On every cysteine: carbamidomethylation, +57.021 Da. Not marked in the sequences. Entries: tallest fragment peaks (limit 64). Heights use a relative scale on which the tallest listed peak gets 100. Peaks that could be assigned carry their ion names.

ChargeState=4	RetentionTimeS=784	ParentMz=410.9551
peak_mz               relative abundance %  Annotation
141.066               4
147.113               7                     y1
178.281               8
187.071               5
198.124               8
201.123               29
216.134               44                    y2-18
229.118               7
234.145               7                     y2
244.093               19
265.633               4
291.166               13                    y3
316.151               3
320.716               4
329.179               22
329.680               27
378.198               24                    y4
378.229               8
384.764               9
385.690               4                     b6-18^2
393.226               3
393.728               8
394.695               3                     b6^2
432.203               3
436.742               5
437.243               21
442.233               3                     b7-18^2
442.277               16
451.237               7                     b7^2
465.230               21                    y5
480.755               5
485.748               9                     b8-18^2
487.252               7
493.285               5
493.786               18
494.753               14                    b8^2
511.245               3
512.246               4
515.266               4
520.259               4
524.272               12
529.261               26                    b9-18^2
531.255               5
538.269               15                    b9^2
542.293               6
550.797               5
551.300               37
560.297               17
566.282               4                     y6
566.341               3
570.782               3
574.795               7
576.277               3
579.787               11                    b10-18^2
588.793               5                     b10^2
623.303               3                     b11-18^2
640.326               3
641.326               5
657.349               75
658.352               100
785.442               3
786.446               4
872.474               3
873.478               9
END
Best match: EQRMRSLSSTSSGSK [firm, 99%]
Chemical formula: C63H113N23O26S | Mass error: -2.1 ppm | Bonds covered: 9 of 14 | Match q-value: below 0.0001 | Protein match: Colorectal mutant cancer protein (MCC, P23508) | Order not fixed by the main ion series: E1-S6
Likely co-fragmented peptide: GADLSKPPCRK (3+, m/z 410.22): 244.093 (b3) | 560.297 (y4) | 657.349 (y5) | 785.442 (y6) | 872.474 (y7)

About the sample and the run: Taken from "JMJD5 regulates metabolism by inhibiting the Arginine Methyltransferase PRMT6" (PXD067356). Species in the dataset: Homo sapiens and Mus musculus. Sample conditions: genotype: JMJD5 catalytically dead mutant. The digesting enzyme was trypsin. Fragmentation by HCD; spectra measured on Orbitrap Fusion Lumos.